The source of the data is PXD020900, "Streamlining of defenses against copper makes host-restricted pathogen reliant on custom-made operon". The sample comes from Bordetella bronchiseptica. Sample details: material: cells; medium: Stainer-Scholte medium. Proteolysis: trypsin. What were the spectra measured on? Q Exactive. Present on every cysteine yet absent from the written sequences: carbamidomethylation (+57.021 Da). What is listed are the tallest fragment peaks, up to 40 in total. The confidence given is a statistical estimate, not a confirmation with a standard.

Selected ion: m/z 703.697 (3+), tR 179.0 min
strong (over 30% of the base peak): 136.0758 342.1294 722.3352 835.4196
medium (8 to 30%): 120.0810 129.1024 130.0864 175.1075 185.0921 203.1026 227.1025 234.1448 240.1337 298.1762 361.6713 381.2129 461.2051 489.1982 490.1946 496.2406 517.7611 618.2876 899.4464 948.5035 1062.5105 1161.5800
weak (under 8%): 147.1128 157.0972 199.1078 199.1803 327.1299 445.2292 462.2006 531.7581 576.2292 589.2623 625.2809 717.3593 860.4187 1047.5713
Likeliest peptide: TTLEKPDNYVILPEDFSK [99%]
Modified residues: none; Theoretical neutral mass: 2108.0678 Da; Explained intensity: 89%; Bond coverage: 12 of 17; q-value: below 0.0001; Measured neutral mass: 2108.069 Da
Matched peaks:
120.0810 → F immonium
129.1024 → y1-H2O
130.0864 → y1-NH3
136.0758 → Y immonium
147.1128 → y1
175.1075 → a2
185.0921 → b2-H2O
199.1078 → int PE-CO
203.1026 → b2
227.1025 → int PE
234.1448 → y2
298.1762 → b3-H2O
327.1299 → int PDN
342.1294 → int PED
361.6713 → y6^2+
381.2129 → y3
445.2292 → b4
489.1982 → int PEDF
490.1946 → int PDNY
496.2406 → y4
531.7581 → b9^2+
576.2292 → int PEDFS
589.2623 → int PDNYV
625.2809 → y5
722.3352 → y6
835.4196 → y7
899.4464 → b8
948.5035 → y8
1047.5713 → y9
1062.5105 → b9
1161.5800 → b10